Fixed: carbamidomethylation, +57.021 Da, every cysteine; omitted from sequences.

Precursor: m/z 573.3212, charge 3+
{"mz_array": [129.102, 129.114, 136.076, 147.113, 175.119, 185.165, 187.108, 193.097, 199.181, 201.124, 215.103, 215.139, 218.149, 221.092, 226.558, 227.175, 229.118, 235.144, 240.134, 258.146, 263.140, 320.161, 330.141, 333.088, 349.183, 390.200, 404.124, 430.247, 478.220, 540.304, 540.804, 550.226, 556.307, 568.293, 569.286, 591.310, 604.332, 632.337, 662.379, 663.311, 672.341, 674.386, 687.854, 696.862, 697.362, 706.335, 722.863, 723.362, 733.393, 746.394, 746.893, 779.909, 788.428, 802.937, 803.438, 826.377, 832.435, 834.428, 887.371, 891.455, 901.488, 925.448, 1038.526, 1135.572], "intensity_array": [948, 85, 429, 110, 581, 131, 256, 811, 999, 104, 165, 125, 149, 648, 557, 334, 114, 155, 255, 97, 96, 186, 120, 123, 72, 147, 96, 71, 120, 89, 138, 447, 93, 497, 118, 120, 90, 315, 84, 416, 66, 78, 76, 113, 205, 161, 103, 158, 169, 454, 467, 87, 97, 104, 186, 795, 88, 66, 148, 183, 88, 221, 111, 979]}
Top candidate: IIVEKPFGKDLESSR, confident, 99%
Modified residues: none
Calculated monoisotopic mass: 1716.9410 Da
Precursor mass error: +0.4 ppm
Neutral mass: 1716.942 Da
Order not shown by the fragments: none
Fragment ions: 129.114: R immonium, 175.119: y1, 199.181: a2, 227.175: b2, 349.183: y3, 430.247: KPFG internal, 478.220: y4, 568.293: y10 2+, 591.310: y5, 632.337: y11 2+, 687.854: y12-H2O 2+, 696.862: y12 2+, 706.335: y6, 746.394: y13 2+, 746.893: y13 2+ 13C, 802.937: y14 2+, 803.438: y14 2+ 13C, 834.428: y7, 891.455: y8, 1038.526: y9, 1135.572: y10
Another precursor seems to contribute: GYVYICGDAK [z=2] - 147.113: y1, 218.149: y2, 221.092: b2, 320.161: b3, 390.200: y4, 550.226: y5, 663.311: y6, 826.377: y7, 925.448: y8

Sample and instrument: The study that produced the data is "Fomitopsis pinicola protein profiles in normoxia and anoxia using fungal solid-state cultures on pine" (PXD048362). The sample comes from Fomitopsis pinicola. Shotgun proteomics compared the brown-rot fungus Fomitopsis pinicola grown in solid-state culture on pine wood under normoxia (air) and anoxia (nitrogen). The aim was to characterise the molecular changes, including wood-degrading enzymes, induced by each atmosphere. Proteins were digested with trypsin. MS/MS acquired on Orbitrap Exploris 480.